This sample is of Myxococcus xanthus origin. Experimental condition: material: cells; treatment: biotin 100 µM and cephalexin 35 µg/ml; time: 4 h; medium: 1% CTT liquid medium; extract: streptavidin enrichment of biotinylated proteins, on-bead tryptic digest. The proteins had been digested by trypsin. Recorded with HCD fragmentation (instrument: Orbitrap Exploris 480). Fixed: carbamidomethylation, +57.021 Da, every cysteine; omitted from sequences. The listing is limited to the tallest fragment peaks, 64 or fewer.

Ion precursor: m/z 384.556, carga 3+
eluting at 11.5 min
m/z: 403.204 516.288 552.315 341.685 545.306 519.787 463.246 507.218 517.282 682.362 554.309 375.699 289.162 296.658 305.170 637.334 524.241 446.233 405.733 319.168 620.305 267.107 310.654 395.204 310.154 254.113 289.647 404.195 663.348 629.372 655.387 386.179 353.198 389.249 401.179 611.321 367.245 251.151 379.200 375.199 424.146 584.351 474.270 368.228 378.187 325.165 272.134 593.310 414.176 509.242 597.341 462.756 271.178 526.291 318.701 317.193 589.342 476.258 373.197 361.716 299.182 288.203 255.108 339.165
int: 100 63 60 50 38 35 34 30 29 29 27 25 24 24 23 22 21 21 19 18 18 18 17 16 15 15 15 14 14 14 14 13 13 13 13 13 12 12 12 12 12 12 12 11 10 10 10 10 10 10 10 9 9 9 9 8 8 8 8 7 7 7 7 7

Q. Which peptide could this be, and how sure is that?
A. LLDKHVEAAR
Posterior probability: 99%

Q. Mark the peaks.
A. 317.193 -> y3 +AAR; 446.233 -> y4 +E; 545.306 -> y5 +V; 682.362 -> y6 +H; 341.685 -> y6²⁺; 405.733 -> y7²⁺ +K; 463.246 -> y8²⁺ +D; 519.787 -> y9²⁺ +L; 299.182 -> y3-H2O; 589.342 -> b5-H2O

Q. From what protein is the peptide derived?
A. RNA polymerase subunit sigma-70 (BHS09_08580, A0AAE6FXD5), residues 35 to 44.

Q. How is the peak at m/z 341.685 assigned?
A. m/z 341.685: y6²⁺, the last 6 residues (HVEAAR), charge 2+.

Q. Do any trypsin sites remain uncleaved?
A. The enzyme failed to cut after K4, giving a count of 1.